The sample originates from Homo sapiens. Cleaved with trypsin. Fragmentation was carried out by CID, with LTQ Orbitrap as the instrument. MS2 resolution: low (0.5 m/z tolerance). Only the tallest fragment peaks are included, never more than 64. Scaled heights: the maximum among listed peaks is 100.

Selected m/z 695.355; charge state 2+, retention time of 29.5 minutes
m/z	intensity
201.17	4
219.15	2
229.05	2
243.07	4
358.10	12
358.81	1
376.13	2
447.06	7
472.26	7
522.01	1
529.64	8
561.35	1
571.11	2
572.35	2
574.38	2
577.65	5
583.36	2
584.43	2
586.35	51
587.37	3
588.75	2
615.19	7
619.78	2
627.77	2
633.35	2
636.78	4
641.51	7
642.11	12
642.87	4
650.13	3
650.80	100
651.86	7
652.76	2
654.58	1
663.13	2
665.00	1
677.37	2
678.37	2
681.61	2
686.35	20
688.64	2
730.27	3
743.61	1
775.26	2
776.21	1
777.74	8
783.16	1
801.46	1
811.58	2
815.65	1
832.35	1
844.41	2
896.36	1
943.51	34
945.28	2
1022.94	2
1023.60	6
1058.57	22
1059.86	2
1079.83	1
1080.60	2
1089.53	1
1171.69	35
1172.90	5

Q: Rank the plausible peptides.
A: (+229.16)-AGTGVDNVDLEA [99%]

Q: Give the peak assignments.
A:
358.10: b2
447.06: y4
615.19: b5
642.11: y6-H2O
686.35: precursor-H2O^2
730.27: b6
775.26: y7
776.21: y7 M+1
943.51: b8
1058.57: b9
1171.69: b10

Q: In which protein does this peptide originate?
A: D-3-phosphoglycerate dehydrogenase (PHGDH, O43175), residues 76 to 87.

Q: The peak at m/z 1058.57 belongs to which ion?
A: Peak m/z 1058.57 -> b9: the first 9 residues (AGTGVDNVD), charge 1+.